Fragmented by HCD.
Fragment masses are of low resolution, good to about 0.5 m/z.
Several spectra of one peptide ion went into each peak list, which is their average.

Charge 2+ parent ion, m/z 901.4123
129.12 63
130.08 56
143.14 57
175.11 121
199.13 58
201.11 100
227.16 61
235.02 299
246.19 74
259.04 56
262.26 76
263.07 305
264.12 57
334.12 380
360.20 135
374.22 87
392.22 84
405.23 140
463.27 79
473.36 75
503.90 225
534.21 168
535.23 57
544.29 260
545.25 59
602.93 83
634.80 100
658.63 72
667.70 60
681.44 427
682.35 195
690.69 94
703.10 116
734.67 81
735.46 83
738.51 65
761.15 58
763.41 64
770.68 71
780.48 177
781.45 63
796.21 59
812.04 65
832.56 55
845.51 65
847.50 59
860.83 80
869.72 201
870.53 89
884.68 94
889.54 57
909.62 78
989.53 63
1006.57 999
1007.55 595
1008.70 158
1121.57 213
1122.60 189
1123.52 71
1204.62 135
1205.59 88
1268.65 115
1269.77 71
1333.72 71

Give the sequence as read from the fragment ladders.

Precursor record: m/z 901.4123 | charge 2+ | neutral mass 1800.810 Da.

y ladder, starting at 19.018 for water plus a proton, read from the C-terminus:
y1 175.11: +156.09 = R
y2 246.19: +71.08 = A
y3 360.20: +114.01 = N
y4 473.36: +113.16 = L/I
y5 544.29: +70.93 = A
y6 681.44: +137.15 = H
y7 780.48: +99.04 = V
y8 909.62: +129.14 = E
y9 1006.57: +96.95 = P
y10 1121.57: +115.00 = D
y11 1268.65: +147.08 = a gap consistent with F, or M(+15.99)
Difference between MH+ and the last y ion: 533.17 = a stretch of undetermined residues

Starting from a proton (1.007), the b series reads from the N-terminus:
b2 263.07: +262.06 = perhaps D + F, or D + M(+15.99), or M + M, or V + Y (order unknown)
b3 334.12: +71.05 = A
b4 405.23: +71.11 = A
b5 534.21: +128.98 = E
b7 796.21: +262.00 = perhaps D + F, or D + M(+15.99), or M + M, or V + Y (order unknown)

These steps get as far as <262.06>AAE<147.08>DPEVHALNAR, leaving the gaps open. L = Leu or Ile.

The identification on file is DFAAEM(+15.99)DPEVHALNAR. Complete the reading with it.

DF accounts for the 262.06 gap (calc. 262.095).
M(+15.99) accounts for the 147.08 gap (calc. 147.035).
Calculated mass 1800.810 Da; observed 1800.810 Da.

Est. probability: 0.99
Interpreted peaks: 175.11 (y1) | 235.02 (a2) | 246.19 (y2) | 263.07 (b2) | 334.12 (b3) | 360.20 (y3) | 405.23 (b4) | 473.36 (y4) | 503.90 (y9++) | 534.21 (b5) | 535.23 (b5 13C) | 544.29 (y5) | 545.25 (y5 13C) | 634.80 (y11++) | 681.44 (y6) | 682.35 (y6 13C) | 763.41 (y7-NH3) | 780.48 (y7) | 781.45 (y7 13C) | 796.21 (b7) | 909.62 (y8) | 989.53 (y9-NH3) | 1006.57 (y9) | 1007.55 (y9 13C) | 1121.57 (y10) | 1122.60 (y10 13C) | 1268.65 (y11) | 1269.77 (y11 13C)